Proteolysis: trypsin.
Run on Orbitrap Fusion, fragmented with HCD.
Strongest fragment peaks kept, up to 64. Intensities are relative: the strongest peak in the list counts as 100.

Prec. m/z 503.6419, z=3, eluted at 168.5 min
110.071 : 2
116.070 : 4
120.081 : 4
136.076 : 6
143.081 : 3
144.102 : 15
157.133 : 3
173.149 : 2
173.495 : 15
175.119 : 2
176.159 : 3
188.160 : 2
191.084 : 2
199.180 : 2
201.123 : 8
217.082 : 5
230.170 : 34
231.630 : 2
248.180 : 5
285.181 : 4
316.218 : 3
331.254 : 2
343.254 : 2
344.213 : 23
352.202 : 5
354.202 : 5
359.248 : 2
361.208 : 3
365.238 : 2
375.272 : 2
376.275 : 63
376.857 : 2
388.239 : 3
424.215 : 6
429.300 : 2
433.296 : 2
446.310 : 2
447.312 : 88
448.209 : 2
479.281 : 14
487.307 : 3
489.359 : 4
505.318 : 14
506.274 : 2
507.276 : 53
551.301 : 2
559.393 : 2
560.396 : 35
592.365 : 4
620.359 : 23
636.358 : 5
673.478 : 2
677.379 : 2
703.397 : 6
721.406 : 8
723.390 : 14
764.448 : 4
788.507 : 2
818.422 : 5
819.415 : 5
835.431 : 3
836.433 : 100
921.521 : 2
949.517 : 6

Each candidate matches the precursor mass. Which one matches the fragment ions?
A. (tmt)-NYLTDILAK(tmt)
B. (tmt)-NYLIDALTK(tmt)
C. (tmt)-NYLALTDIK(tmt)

A; (tmt)-NYLTDILAK(tmt).

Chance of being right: 0.99
Peak assignments:
  136.076 imm(Y)
  217.082 int TD
  230.170 intact tag
  316.218 a1
  344.213 b1
  359.248 y1-17
  376.275 y1
  429.300 y2-18
  447.312 y2
  479.281 a2
  507.276 b2
  560.396 y3
  592.365 a3
  620.359 b3
  673.478 y4
  703.397 b4-18
  721.406 b4
  788.507 y5
  818.422 b5-18
  819.415 b5-17
  836.433 b5
  921.521 a6
  949.517 b6